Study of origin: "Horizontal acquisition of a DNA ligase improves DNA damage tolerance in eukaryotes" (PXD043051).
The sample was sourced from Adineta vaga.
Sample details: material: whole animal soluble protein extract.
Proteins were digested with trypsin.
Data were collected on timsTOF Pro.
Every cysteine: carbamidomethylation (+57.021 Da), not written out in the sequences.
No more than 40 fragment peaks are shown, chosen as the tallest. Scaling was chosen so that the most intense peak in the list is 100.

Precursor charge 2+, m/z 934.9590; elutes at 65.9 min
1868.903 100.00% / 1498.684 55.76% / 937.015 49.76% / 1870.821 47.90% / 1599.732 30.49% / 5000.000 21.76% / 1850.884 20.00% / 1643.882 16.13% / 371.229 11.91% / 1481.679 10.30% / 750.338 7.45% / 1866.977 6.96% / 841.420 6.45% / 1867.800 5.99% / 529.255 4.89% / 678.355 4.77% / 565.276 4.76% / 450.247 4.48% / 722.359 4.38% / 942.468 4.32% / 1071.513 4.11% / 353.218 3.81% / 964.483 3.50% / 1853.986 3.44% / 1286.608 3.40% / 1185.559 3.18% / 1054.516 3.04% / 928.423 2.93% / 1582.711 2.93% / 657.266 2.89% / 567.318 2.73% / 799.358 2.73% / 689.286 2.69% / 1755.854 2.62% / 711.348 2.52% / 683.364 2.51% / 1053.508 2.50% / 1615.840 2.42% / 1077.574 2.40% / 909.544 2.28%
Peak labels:
y3 450.247
y4 565.276
y5 678.355
y6 841.420
y7 942.468
y8 1071.513
y9 1185.559
y10 1286.608
y12 1498.684
y13 1599.732
b4 371.229
y8-H2O 1053.508
y12-NH3 1481.679
y13-NH3 1582.711
b4-H2O 353.218
precursor 1868.903
y8-H2O M+1 1054.516
ID: LGVTPDTNETYLDQFR
How sure: 0.99
Mods: none
Theoretical neutral mass: 1867.8952 Da
Matched intensity: 54%
Cleavages seen: 10 of 15
Order not fixed by the main ion series: L1-V3, P5-D6, Q14-R16